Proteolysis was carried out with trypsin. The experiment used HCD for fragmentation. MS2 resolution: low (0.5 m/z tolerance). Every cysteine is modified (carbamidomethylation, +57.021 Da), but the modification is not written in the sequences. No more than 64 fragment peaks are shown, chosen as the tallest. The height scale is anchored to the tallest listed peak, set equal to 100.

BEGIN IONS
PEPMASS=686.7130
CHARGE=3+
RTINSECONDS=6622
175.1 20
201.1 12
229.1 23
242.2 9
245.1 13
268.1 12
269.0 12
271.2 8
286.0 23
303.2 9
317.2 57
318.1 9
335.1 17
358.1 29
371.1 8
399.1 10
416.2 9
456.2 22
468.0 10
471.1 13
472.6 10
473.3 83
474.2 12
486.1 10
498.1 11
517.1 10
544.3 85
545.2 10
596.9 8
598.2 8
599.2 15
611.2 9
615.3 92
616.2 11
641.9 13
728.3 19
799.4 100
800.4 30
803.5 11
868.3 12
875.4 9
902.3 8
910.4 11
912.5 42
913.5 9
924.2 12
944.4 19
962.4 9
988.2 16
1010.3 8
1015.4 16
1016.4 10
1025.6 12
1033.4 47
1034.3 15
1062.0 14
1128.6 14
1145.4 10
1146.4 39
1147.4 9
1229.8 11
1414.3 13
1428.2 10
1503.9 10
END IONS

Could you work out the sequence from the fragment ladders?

The precursor appears at m/z 686.7130 with charge 3+; its neutral mass is 2057.117 Da.

The y ladder begins at 19.018 (water plus a proton) and is read from the C-terminus:
y1 175.1: +156.1 = R
y2 303.2: +128.1 = K/Q
y3 416.2: +113.0 = L/I
y4 473.3: +57.1 = G
y5 544.3: +71.0 = A
y6 615.3: +71.0 = A
y8 799.4: +184.1 = a gap consistent with A + L/I, or P + S
y9 912.5: +113.1 = L/I
y10 1025.6: +113.1 = L/I
Step from the last y ion to MH+: 1032.5 = unidentified residues

b ladder (N-terminus first), start = proton (1.007):
b2 229.1: +228.1 = a gap consistent with D + L/I, or E + V, or M + P, or N + N
b3 358.1: +129.0 = E
b4 471.1: +113.0 = L/I
b5 599.2: +128.1 = K/Q
b6 728.3: +129.1 = E
b7 875.4: +147.1 = F
b8 962.4: +87.0 = S
b9 1033.4: +71.0 = A
b10 1146.4: +113.0 = L/I

Result: [gap 228.1]EL(K/Q)EFSALL[gap 184.1]AAGL(K/Q)R, incomplete where a mass is shown. L stands for leucine or isoleucine, which have the same mass.

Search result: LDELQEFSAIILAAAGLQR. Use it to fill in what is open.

Gap 228.1 -> LD (228.111)
Gap 184.1 -> LA (184.121)
Peptide mass: 2057.116 Da (calculated).

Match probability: 0.99
Ion assignments: 175.1 (y(1) +R) | 303.2 (y(2) +Q) | 416.2 (y(3) +L) | 473.3 (y(4) +G) | 544.3 (y(5) +A) | 615.3 (y(6) +A) | 799.4 (y(8) +LA) | 912.5 (y(9) +I) | 1025.6 (y(10) +I) | 229.1 (b(2) +LD) | 358.1 (b(3) +E) | 471.1 (b(4) +L) | 599.2 (b(5) +Q) | 728.3 (b(6) +E) | 875.4 (b(7) +F) | 962.4 (b(8) +S) | 1033.4 (b(9) +A) | 517.1 (b(9)²⁺) | 1146.4 (b(10) +I) | 456.2 (y(4)-NH3) | 944.4 (b(8)-H2O) | 1015.4 (b(9)-H2O) | 1128.6 (b(10)-H2O) | 201.1 (a(2)) | 474.2 (y(4)+i) | 545.2 (y(5)+i) | 616.2 (y(6)+i) | 800.4 (y(8)+i) | 913.5 (y(9)+i) | 1016.4 (b(9)-H2O+i) | 1034.3 (b(9)+i) | 1147.4 (b(10)+i)